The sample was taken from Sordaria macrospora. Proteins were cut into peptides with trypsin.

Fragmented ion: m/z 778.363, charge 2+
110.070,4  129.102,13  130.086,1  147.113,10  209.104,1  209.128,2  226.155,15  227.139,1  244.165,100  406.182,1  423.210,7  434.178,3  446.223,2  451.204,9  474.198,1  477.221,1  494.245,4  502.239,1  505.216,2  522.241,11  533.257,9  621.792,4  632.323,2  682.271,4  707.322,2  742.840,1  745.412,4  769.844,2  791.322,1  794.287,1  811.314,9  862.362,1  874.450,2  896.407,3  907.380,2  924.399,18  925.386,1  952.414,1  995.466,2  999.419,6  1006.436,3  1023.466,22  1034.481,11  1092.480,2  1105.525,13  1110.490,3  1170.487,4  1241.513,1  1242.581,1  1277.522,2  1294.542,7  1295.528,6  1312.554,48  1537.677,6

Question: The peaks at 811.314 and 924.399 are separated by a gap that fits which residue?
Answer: Delta = 113.085; match: leucine or isoleucine (L/I) (residue mass 113.084).

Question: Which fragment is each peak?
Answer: 147.113 y1, 244.165 y2, 446.223 y4, 533.257 y5, 632.323 y6, 745.412 y7, 874.450 y8, 1034.481 y9, 1105.525 y10, 1242.581 y11, 621.792 y11++, 707.322 y13++, 742.840 y14++, 451.204 b5, 522.241 b6, 682.271 b7, 811.314 b8, 924.399 b9, 1023.466 b10, 1110.490 b11, 1312.554 b13, 129.102 y1-H2O, 130.086 y1-NH3, 226.155 y2-H2O, 227.139 y2-NH3, 434.178 b5-NH3, 505.216 b6-NH3, 794.287 b8-NH3, 907.380 b9-NH3, 1006.436 b10-NH3, 1092.480 b11-H2O, 1294.542 b13-H2O, 1295.528 b13-NH3, 423.210 a5, 494.245 a6, 896.407 a9, 995.466 a10, 769.844 prec-NH3++, 209.104 internal HA, 474.198 internal AC[+57.0215]EL, 110.070 imm. H

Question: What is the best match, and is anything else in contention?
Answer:
- AAGNHAC[+57.0215]ELVSSDPK	0.99

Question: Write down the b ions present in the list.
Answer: b5, b6, b7, b8, b9, b10, b11 and b13.

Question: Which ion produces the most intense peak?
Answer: The peak at m/z 244.165 is the ion y2, which here means the last 2 residues (PK), charge 1+.

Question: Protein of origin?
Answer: RTT106 protein (rtt106, A0A8S9A1S6), residues 235 to 249.